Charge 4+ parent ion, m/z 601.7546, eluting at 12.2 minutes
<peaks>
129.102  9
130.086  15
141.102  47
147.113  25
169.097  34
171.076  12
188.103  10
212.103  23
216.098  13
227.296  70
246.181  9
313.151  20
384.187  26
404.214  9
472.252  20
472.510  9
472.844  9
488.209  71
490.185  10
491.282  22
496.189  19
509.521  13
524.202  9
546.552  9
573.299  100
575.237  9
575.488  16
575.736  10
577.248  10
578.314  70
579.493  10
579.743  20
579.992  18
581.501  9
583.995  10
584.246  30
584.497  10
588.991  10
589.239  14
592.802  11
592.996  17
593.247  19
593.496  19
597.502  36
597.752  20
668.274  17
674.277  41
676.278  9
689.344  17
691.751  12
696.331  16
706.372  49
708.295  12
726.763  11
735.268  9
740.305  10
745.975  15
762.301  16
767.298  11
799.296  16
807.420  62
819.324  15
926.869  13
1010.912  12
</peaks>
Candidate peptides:
1. APNTPASGANGDGSM[Oxidation]SQTQSGSTVK with a calcium ion in place of two protons (+37.947 Da) (unlocalised) - 90%
Neutral mass: 2402.989 Da
Peak labels: 129.10: y1-H2O; 130.09: y1-NH3; 141.10: a2; 147.11: y1; 169.10: b2; 216.10: internal ASG; 246.18: y2; 313.15: internal PNT; 384.19: b4; 404.21: y8 2+; 491.28: y5; 578.31: y6; 584.00: y24 4+; 597.50: p-NH3 4+; 597.75: p-NH3 4+ isotope; 689.34: y7-NH3; 696.33: b8; 706.37: y7; 762.30: y15 2+; 807.42: y8; 819.32: y16 2+; 926.87: y19 2+; 1010.91: y21 2+

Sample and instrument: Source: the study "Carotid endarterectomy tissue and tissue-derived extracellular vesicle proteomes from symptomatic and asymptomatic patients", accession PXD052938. Sample species: Homo sapiens. The peptides result from digestion with trypsin. These are HCD spectra acquired on Orbitrap Exploris 480.